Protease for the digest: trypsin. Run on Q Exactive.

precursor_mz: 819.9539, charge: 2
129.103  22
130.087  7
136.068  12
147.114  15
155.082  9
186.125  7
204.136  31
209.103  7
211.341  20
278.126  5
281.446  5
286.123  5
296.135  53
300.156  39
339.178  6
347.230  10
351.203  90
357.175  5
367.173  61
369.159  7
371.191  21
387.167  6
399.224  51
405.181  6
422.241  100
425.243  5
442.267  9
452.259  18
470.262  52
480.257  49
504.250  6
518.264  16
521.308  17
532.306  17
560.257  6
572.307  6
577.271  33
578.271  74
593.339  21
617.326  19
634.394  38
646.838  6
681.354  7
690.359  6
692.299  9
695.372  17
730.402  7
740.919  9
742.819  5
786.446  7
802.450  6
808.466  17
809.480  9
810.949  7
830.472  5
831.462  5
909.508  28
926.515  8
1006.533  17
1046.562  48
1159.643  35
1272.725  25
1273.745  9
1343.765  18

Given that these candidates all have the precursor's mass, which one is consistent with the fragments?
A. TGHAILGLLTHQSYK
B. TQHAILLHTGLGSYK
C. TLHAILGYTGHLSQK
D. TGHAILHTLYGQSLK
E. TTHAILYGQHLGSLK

Best fit: D
Matched b and y fragment ions: 10 for A, 4 for B, 1 for C, 19 for D and 4 for E.

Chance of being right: 99%
Annotated peaks:
129.103 y1-H2O
130.087 y1-NH3
147.114 y1
278.126 b3-H2O
296.135 b3
339.178 a4
347.230 y3
367.173 b4
452.259 a5
480.257 b5
532.306 y5
593.339 b6
646.838 b12^2
681.354 b13-H2O^2
690.359 b13^2
695.372 y6
730.402 b7
740.919 y13^2
808.466 y7
810.949 prec-H2O^2
831.462 b8
909.508 y8
926.515 b9-H2O
1046.562 y9
1159.643 y10
1272.725 y11
1343.765 y12